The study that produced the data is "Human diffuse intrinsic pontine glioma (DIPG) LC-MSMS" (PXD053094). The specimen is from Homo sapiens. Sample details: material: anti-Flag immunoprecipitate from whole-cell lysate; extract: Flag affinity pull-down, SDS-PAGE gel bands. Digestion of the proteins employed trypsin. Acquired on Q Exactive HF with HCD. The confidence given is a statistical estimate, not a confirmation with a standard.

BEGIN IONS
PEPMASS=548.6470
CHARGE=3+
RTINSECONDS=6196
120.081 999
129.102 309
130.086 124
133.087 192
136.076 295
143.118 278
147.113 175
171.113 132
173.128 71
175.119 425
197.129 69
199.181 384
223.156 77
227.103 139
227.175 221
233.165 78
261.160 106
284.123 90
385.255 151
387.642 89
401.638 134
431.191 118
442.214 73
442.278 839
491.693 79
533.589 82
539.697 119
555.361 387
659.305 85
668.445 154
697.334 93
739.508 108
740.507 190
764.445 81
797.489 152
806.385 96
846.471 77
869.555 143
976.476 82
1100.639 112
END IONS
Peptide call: GIFPEGFVELLGPLR
Probability: 99%
Calculated monoisotopic mass: 1642.9083 Da
Bonds covered: 8 of 14
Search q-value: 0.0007
Protein's organism: Homo sapiens
Residues the ladder does not order: G1-I2, F3-E5, G6-V8, P13-L14
Peak labels: imm. F (120.08) | y4 (442.28) | y1 (175.12) | y5 (555.36) | internal LL-CO (199.18) | a2 (143.12) | internal LL (227.18) | y6 (668.45) | y7 (797.49) | y3 (385.26) | internal PE (227.10) | b2 (171.11) | internal FPEG (431.19) | y10 (1100.64) | internal IF (261.16) | internal PEG (284.12) | internal PEGFVE (659.31) | b9 (976.48) | internal IF-CO (233.17)